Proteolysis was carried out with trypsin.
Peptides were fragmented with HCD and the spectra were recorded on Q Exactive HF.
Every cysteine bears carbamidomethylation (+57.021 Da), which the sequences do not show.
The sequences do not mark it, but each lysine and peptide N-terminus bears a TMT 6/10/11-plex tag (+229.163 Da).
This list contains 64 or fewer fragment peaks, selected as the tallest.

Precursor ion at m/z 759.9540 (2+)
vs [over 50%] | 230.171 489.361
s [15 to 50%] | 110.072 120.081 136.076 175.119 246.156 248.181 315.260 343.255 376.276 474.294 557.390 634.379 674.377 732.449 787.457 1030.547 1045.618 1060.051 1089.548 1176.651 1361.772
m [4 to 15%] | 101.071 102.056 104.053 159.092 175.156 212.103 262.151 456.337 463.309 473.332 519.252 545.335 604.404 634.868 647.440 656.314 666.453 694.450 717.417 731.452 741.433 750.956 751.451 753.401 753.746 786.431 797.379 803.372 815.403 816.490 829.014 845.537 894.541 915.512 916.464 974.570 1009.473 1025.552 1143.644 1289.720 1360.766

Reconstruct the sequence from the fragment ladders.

Precursor m/z 759.9540 at 2+ works out to 1517.893 Da neutral mass.

y ladder from the C-terminus, baseline water + proton = 19.018:
y1 376.276: +357.258 = K(+229.16)
y2 489.361: +113.085 = L/I
y4 732.449: +243.088 = possibly D + Q, or E + N, or G + W (order not shown)
y5 845.537: +113.088 = L/I
y6 974.570: +129.033 = E
y7 1045.618: +71.048 = A
y8 1176.651: +131.033 = M
Step from the last y ion to MH+: 342.25 = L/I with the terminal +229.16

b series read N-terminus first; origin at a proton (1.007):
b1 343.255: +342.248 = L/I with the terminal +229.16
b2 474.294: +131.039 = M
b3 545.335: +71.041 = A
b4 674.377: +129.042 = E
b5 787.457: +113.080 = L/I
b6 915.512: +128.055 = Q
b7 1030.547: +115.035 = D
b8 1143.644: +113.097 = L/I
Going from the last b ion to the whole peptide (MH+ minus water): 357.25 = K(+229.16)

The peptide assignment is LMAEIQDLK, for which the calculated mass is 1517.889 Da. The ladders do not distinguish L from I.

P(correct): 0.99
Annotated peaks:
immonium Q: 101.071
immonium E: 102.056
immonium M: 104.053
whole tag: 230.171
a1: 315.260
b1: 343.255
y1: 376.276
b2: 474.294
y2: 489.361
b3: 545.335
b4: 674.377
y4: 732.449
parent-H2O 2+: 750.956
parent-NH3 2+: 751.451
b5: 787.457
y5: 845.537
b6: 915.512
y6: 974.570
b7: 1030.547
y7: 1045.618
b8: 1143.644
y8: 1176.651